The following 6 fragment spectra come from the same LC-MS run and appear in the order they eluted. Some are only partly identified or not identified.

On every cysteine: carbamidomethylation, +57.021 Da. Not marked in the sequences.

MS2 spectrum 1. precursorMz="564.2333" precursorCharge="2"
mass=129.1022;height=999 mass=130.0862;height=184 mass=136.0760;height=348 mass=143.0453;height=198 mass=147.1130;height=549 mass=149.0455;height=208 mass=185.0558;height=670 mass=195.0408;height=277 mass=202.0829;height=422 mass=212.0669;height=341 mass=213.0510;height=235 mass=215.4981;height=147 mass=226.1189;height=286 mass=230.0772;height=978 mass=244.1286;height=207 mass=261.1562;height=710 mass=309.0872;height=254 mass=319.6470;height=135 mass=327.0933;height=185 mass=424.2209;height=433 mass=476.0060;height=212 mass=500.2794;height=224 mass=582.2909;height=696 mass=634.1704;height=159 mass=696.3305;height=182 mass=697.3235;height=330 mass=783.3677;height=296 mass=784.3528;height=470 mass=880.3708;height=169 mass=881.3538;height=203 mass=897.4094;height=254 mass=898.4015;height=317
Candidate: DNNSN[Deamidated]GTYNK
Chance of being right: 95%
Modifications: deamidation on N5
Formula: C44H66N14O21
Calculated mass: 1126.4527 Da
Precursor error: -0.6 ppm
Explained intensity: 69%
Bonds covered: 7 of 9
Marked peaks:
mass=129.1022;height=999(y1-H2O) mass=130.0862;height=184(y1-NH3) mass=136.0760;height=348(Y immonium) mass=143.0453;height=198(?) mass=147.1130;height=549(y1) mass=149.0455;height=208(?) mass=185.0558;height=670(?) mass=195.0408;height=277(?) mass=202.0829;height=422(a2) mass=212.0669;height=341(b2-H2O) mass=213.0510;height=235(b2-NH3) mass=215.4981;height=147(?) mass=226.1189;height=286(?) mass=230.0772;height=978(b2) mass=244.1286;height=207(y2-NH3) mass=261.1562;height=710(y2) mass=309.0872;height=254(?) mass=319.6470;height=135(?) mass=327.0933;height=185(b3-NH3) mass=424.2209;height=433(y3) mass=476.0060;height=212(?) mass=500.2794;height=224(?) mass=582.2909;height=696(y5) mass=634.1704;height=159(?) mass=696.3305;height=182(?) mass=697.3235;height=330(y6) mass=783.3677;height=296(?) mass=784.3528;height=470(y7) mass=880.3708;height=169(y8-H2O) mass=881.3538;height=203(y8-NH3) mass=897.4094;height=254(?) mass=898.4015;height=317(y8)

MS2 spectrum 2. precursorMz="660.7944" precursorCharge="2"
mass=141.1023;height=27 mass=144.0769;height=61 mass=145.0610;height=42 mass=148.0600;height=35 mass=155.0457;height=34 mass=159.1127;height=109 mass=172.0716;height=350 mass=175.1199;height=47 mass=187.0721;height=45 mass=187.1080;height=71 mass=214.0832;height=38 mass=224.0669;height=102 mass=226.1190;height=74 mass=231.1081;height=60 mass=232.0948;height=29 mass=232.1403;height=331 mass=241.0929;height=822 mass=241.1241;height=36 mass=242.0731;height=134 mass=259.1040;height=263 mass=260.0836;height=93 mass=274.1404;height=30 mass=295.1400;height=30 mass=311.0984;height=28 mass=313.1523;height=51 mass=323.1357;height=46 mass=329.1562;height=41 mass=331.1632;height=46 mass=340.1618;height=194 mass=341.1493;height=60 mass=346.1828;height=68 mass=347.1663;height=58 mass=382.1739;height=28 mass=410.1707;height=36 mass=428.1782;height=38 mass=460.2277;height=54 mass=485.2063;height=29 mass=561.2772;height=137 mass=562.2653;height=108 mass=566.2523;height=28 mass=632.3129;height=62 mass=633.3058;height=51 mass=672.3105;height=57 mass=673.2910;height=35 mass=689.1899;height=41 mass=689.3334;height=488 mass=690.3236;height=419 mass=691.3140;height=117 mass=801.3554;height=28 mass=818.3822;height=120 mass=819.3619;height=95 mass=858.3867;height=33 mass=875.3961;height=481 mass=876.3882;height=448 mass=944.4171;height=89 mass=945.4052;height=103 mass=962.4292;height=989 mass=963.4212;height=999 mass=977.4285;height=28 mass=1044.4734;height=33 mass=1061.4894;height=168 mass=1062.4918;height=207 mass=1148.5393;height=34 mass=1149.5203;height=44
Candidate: unidentified

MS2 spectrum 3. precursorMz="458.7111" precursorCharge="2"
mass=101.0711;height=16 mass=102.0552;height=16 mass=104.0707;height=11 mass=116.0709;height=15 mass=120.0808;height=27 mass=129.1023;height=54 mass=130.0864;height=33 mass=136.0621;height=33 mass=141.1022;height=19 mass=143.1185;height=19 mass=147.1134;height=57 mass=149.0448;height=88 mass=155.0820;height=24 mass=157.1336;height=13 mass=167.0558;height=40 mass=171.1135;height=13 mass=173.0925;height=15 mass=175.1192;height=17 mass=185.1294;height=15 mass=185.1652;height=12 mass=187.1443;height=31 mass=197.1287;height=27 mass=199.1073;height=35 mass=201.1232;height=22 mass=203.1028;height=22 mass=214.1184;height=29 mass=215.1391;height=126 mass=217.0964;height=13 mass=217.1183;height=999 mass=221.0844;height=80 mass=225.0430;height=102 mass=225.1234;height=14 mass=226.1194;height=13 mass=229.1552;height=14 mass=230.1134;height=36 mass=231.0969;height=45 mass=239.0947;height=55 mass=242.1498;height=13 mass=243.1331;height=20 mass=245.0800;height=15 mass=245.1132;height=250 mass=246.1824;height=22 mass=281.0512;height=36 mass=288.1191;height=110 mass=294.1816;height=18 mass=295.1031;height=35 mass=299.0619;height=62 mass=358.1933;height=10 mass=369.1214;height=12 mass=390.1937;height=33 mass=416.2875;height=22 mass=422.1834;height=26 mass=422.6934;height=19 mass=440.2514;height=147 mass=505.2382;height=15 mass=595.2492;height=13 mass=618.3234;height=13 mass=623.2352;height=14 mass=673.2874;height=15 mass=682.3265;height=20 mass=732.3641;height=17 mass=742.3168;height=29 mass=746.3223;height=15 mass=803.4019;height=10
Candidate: GSVDNGAFK and a sodium ion in place of a proton (+21.982 Da), position not fixed by the fragments
Chance of being right: 40%
Marked peaks:
mass=101.0711;height=16(?) mass=102.0552;height=16(?) mass=104.0707;height=11(?) mass=116.0709;height=15(?) mass=120.0808;height=27(F immonium) mass=129.1023;height=54(y1-H2O) mass=130.0864;height=33(y1-NH3) mass=136.0621;height=33(?) mass=141.1022;height=19(?) mass=143.1185;height=19(?) mass=147.1134;height=57(y1) mass=149.0448;height=88(?) mass=155.0820;height=24(?) mass=157.1336;height=13(?) mass=167.0558;height=40(?) mass=171.1135;height=13(?) mass=173.0925;height=15(?) mass=175.1192;height=17(?) mass=185.1294;height=15(?) mass=185.1652;height=12(?) mass=187.1443;height=31(?) mass=197.1287;height=27(?) mass=199.1073;height=35(?) mass=201.1232;height=22(?) mass=203.1028;height=22(?) mass=214.1184;height=29(?) mass=215.1391;height=126(?) mass=217.0964;height=13(?) mass=217.1183;height=999(?) mass=221.0844;height=80(?) mass=225.0430;height=102(?) mass=225.1234;height=14(?) mass=226.1194;height=13(b3-H2O) mass=229.1552;height=14(?) mass=230.1134;height=36(?) mass=231.0969;height=45(?) mass=239.0947;height=55(?) mass=242.1498;height=13(?) mass=243.1331;height=20(?) mass=245.0800;height=15(?) mass=245.1132;height=250(?) mass=246.1824;height=22(?) mass=281.0512;height=36(?) mass=288.1191;height=110(?) mass=294.1816;height=18(y2) mass=295.1031;height=35(?) mass=299.0619;height=62(?) mass=358.1933;height=10(?) mass=369.1214;height=12(?) mass=390.1937;height=33(?) mass=416.2875;height=22(?) mass=422.1834;height=26(?) mass=422.6934;height=19(?) mass=440.2514;height=147(?) mass=505.2382;height=15(?) mass=595.2492;height=13(a7) mass=618.3234;height=13(?) mass=623.2352;height=14(b7) mass=673.2874;height=15(y6) mass=682.3265;height=20(?) mass=732.3641;height=17(?) mass=742.3168;height=29(?) mass=746.3223;height=15(?) mass=803.4019;height=10(?)

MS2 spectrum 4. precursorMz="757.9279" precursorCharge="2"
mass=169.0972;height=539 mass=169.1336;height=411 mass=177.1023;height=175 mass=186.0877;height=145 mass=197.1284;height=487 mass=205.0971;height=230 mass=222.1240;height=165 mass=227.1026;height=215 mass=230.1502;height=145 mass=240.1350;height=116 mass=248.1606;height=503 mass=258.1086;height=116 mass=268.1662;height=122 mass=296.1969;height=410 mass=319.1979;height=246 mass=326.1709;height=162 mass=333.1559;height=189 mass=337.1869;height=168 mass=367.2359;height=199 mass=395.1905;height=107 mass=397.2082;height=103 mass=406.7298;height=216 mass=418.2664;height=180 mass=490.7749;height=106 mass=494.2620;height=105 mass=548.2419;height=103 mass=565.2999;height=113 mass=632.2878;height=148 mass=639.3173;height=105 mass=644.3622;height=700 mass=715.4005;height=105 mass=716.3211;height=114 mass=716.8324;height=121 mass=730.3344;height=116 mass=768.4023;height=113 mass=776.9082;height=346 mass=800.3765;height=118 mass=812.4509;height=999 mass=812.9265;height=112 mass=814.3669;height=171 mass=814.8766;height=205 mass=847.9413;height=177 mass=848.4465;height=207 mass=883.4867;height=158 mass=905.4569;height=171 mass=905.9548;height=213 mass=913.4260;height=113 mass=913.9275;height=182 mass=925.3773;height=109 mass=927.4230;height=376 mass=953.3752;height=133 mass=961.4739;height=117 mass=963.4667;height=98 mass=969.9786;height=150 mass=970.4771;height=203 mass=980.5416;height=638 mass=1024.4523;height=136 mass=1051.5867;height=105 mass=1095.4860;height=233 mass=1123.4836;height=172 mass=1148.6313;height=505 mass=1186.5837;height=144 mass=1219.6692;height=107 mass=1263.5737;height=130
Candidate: PVVAPAPAPAPEVATK
Chance of being right: 90%
Modifications: none
Formula: C70H115N17O20
Calculated mass: 1513.8504 Da
Precursor error: -6.1 ppm
Explained intensity: 58%
Bonds covered: 12 of 15
Termini: one end was not made by the enzyme
Marked peaks:
mass=169.0972;height=539(internal AP) mass=169.1336;height=411(a2) mass=177.1023;height=175(?) mass=186.0877;height=145(?) mass=197.1284;height=487(b2) mass=205.0971;height=230(?) mass=222.1240;height=165(?) mass=227.1026;height=215(internal PE) mass=230.1502;height=145(y2-H2O) mass=240.1350;height=116(internal APA) mass=248.1606;height=503(y2) mass=258.1086;height=116(?) mass=268.1662;height=122(internal VAP) mass=296.1969;height=410(b3) mass=319.1979;height=246(y3) mass=326.1709;height=162(internal PEV) mass=333.1559;height=189(?) mass=337.1869;height=168(internal APAP) mass=367.2359;height=199(b4) mass=395.1905;height=107(internal PAPE) mass=397.2082;height=103(internal APEV) mass=406.7298;height=216(y8(2+)) mass=418.2664;height=180(y4) mass=490.7749;height=106(y10(2+)) mass=494.2620;height=105(internal PAPEV) mass=548.2419;height=103(?) mass=565.2999;height=113(internal PAPEVA) mass=632.2878;height=148(?) mass=639.3173;height=105(?) mass=644.3622;height=700(y6) mass=715.4005;height=105(y7) mass=716.3211;height=114(?) mass=716.8324;height=121(?) mass=730.3344;height=116(?) mass=768.4023;height=113(?) mass=776.9082;height=346(?) mass=800.3765;height=118(?) mass=812.4509;height=999(y8) mass=812.9265;height=112(?) mass=814.3669;height=171(?) mass=814.8766;height=205(?) mass=847.9413;height=177(?) mass=848.4465;height=207(?) mass=883.4867;height=158(y9) mass=905.4569;height=171(?) mass=905.9548;height=213(?) mass=913.4260;height=113(?) mass=913.9275;height=182(?) mass=925.3773;height=109(?) mass=927.4230;height=376(?) mass=953.3752;height=133(?) mass=961.4739;height=117(?) mass=963.4667;height=98(?) mass=969.9786;height=150(?) mass=970.4771;height=203(?) mass=980.5416;height=638(y10) mass=1024.4523;height=136(?) mass=1051.5867;height=105(y11) mass=1095.4860;height=233(?) mass=1123.4836;height=172(?) mass=1148.6313;height=505(y12) mass=1186.5837;height=144(?) mass=1219.6692;height=107(y13) mass=1263.5737;height=130(?)

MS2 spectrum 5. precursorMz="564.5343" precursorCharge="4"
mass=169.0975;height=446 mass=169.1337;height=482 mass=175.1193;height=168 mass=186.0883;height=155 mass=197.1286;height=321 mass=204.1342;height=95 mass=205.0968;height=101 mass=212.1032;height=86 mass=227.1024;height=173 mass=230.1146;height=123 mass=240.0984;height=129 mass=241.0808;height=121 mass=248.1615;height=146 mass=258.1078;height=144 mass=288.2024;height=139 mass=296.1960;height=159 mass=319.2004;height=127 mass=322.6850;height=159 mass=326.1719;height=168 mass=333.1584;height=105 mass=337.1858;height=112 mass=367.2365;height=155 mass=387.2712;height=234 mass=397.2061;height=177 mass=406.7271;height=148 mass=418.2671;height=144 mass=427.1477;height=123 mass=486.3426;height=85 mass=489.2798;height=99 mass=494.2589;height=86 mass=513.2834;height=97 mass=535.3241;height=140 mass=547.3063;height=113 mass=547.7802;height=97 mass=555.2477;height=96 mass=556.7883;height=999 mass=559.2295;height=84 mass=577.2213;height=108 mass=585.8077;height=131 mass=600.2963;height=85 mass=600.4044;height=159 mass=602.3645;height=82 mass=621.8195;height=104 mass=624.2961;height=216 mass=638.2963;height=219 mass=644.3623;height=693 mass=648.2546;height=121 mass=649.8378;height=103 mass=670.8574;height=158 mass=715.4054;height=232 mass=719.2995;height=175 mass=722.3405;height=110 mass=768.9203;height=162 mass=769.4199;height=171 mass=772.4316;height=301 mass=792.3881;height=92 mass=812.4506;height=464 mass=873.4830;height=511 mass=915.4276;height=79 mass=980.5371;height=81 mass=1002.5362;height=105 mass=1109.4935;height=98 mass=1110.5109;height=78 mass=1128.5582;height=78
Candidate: no confident match

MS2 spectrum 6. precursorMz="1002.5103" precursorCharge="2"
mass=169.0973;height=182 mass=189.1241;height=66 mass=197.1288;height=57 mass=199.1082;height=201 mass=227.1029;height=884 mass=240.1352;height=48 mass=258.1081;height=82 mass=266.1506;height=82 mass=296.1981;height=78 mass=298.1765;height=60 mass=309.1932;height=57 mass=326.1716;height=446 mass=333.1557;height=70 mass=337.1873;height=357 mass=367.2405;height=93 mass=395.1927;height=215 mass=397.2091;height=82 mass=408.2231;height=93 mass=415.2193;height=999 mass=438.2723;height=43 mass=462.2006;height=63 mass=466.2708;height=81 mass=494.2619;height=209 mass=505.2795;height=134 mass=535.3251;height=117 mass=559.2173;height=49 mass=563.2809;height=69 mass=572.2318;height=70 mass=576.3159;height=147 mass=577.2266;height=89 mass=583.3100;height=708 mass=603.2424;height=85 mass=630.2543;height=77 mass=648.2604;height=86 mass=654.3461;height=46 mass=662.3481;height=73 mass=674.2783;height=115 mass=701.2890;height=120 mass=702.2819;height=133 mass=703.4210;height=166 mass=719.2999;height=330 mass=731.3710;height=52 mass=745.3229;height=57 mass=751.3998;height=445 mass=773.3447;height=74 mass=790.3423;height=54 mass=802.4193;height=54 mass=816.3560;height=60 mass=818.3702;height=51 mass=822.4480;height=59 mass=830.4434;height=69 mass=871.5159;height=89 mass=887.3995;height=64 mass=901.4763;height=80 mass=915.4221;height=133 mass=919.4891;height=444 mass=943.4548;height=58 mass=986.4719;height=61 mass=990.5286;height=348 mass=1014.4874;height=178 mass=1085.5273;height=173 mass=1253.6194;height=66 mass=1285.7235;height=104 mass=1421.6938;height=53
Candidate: FGQEDAAPVVAPAPAPAPEVA
Chance of being right: 99%
Modifications: none
Formula: C91H138N22O29
Calculated mass: 2003.0000 Da
Precursor error: +3.0 ppm
Explained intensity: 80%
Bonds covered: 14 of 20
Termini: one end was not made by the enzyme
Marked peaks:
mass=169.0973;height=182(internal AP) mass=189.1241;height=66(y2) mass=197.1288;height=57(internal PV) mass=199.1082;height=201(internal PE-CO) mass=227.1029;height=884(internal PE) mass=240.1352;height=48(internal AAP) mass=258.1081;height=82(internal QE) mass=266.1506;height=82(internal PAP) mass=296.1981;height=78(internal PVV) mass=298.1765;height=60(?) mass=309.1932;height=57(?) mass=326.1716;height=446(internal PEV) mass=333.1557;height=70(b3) mass=337.1873;height=357(internal APAP) mass=367.2405;height=93(?) mass=395.1927;height=215(internal PAPE) mass=397.2091;height=82(y4-H2O) mass=408.2231;height=93(?) mass=415.2193;height=999(y4) mass=438.2723;height=43(?) mass=462.2006;height=63(b4) mass=466.2708;height=81(?) mass=494.2619;height=209(internal PAPEV) mass=505.2795;height=134(internal PAPAPA) mass=535.3251;height=117(internal PVVAPA) mass=559.2173;height=49(b5-H2O) mass=563.2809;height=69(internal PAPAPE) mass=572.2318;height=70(?) mass=576.3159;height=147(?) mass=577.2266;height=89(b5) mass=583.3100;height=708(y6) mass=603.2424;height=85(?) mass=630.2543;height=77(b6-H2O) mass=648.2604;height=86(b6) mass=654.3461;height=46(y7) mass=662.3481;height=73(?) mass=674.2783;height=115(?) mass=701.2890;height=120(b7-H2O) mass=702.2819;height=133(?) mass=703.4210;height=166(?) mass=719.2999;height=330(b7) mass=731.3710;height=52(?) mass=745.3229;height=57(?) mass=751.3998;height=445(y8) mass=773.3447;height=74(?) mass=790.3423;height=54(?) mass=802.4193;height=54(?) mass=816.3560;height=60(b8) mass=818.3702;height=51(?) mass=822.4480;height=59(?) mass=830.4434;height=69(?) mass=871.5159;height=89(?) mass=887.3995;height=64(?) mass=901.4763;height=80(y10-H2O) mass=915.4221;height=133(b9) mass=919.4891;height=444(y10) mass=943.4548;height=58(?) mass=986.4719;height=61(?) mass=990.5286;height=348(y11) mass=1014.4874;height=178(b10) mass=1085.5273;height=173(b11) mass=1253.6194;height=66(b13) mass=1285.7235;height=104(y14) mass=1421.6938;height=53(?)

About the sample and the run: Proteins were proteolysed with trypsin. Recorded with HCD fragmentation (instrument: Orbitrap Exploris 240).